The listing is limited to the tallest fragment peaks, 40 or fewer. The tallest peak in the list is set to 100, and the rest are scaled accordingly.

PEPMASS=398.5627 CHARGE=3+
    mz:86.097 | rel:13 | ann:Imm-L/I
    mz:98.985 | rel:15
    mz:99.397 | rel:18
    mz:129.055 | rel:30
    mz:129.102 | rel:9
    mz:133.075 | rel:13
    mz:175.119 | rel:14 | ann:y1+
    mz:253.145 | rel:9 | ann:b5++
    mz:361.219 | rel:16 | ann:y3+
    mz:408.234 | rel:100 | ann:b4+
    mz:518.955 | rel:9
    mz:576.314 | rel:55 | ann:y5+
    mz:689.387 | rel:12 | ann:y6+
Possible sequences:
* RPPGPLSQSVR, 0.99
Modifications: none; Precursor mass error: -1.2 ppm; Bond coverage: 5 of 10; Precursor neutral mass: 1192.666 Da

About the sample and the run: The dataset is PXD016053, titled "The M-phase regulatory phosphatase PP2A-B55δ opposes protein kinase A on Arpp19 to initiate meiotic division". Sample from Xenopus laevis. The peptides come from proteins digested with trypsin. Acquisition was done on Q Exactive Plus.